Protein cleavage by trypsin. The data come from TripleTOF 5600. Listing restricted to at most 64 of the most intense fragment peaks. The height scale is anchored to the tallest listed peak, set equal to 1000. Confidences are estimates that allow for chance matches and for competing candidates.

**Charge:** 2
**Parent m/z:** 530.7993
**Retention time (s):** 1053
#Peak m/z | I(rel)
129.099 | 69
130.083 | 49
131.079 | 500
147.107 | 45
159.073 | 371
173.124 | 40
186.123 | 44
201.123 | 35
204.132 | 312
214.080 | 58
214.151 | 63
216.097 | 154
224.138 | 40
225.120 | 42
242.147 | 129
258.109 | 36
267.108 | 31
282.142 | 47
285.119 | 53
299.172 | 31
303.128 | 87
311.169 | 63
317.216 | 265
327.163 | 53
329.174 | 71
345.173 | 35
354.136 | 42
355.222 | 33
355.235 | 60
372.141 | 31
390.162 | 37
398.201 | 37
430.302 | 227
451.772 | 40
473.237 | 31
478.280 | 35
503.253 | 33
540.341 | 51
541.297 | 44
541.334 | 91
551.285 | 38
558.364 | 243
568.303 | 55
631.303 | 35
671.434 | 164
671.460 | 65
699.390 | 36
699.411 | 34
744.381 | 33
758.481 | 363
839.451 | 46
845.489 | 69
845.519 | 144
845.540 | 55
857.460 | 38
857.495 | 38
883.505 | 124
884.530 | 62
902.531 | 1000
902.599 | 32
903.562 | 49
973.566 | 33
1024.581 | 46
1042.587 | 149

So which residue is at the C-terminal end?
Lysine, symbol K.

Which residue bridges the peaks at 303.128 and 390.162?
The gap amounts to 87.034; the matching residue is serine (S) at residue mass 87.032.

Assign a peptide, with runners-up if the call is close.
SAGSSIQLLGK
Assignment confidence: 0.90
Close rivals: none

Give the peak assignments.
y2 at 204.132 | y3 at 317.216 | y4 at 430.302 | y5 at 558.364 | y6 at 671.434 | y7 at 758.481 | y8 at 845.519 | y9 at 902.531 | y9^2 at 451.772 | y10 at 973.566 | b3 at 216.097 | b4 at 303.128 | b5 at 390.162 | b6 at 503.253 | b7 at 631.303 | b8 at 744.381 | b9 at 857.460 | y2-H2O at 186.123 | y5-NH3 at 541.334 | y9-H2O at 884.530 | y10-H2O^2 at 478.280 | b4-H2O at 285.119 | b9-H2O at 839.451 | internal SI at 201.123 | internal IQL at 355.235

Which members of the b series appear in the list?
b3, b4, b5, b6, b7, b8 and b9.

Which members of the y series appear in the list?
y2, y3, y4, y5, y6, y7, y8, y9 and y10.

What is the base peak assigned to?
m/z 902.531 is y9: the last 9 residues (GSSIQLLGK), charge 1+.

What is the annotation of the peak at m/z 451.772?
That's y9^2 at m/z 451.772, in other words the last 9 residues (GSSIQLLGK), charge 2+.